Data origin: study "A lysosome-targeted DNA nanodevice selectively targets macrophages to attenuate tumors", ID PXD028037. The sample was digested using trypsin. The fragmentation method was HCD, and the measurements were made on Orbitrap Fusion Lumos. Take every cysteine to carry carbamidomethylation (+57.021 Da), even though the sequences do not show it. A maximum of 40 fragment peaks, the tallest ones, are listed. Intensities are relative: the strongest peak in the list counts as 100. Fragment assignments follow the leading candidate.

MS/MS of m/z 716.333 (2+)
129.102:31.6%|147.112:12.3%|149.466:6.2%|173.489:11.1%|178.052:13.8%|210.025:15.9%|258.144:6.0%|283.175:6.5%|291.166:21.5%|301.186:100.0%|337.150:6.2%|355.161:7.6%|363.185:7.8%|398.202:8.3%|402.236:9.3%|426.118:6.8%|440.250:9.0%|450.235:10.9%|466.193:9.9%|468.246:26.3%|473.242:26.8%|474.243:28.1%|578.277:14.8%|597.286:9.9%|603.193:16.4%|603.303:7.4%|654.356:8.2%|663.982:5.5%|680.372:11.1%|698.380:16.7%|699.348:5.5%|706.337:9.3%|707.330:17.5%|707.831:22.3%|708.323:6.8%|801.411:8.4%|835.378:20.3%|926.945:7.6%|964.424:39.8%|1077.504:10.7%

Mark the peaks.
y1 +K at 147.112, y3 +SE at 363.185, y5 +SQ at 578.277, y6 +Q at 706.337, y7 +E at 835.378, y8 +E at 964.424, y9 +I at 1077.504, y10++ +K at 603.303, b3 +(pyro)-QDK at 355.161, b4 +I at 468.246, b5 +E at 597.286, y1-H2O at 129.102, y2-H2O at 258.144, b3-H2O at 337.150, b4-H2O at 450.235, b6-H2O at 708.323, a4 at 440.250, precursor-H2O++ at 707.330, precursor-H2O++ iso1 at 707.831

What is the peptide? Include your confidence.
(pyro)-QDKIEEQSQSEK
P(correct): 99%

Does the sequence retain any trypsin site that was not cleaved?
Missed cleavages: 1; C-terminal to K3.

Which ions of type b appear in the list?
b3, b4 and b5.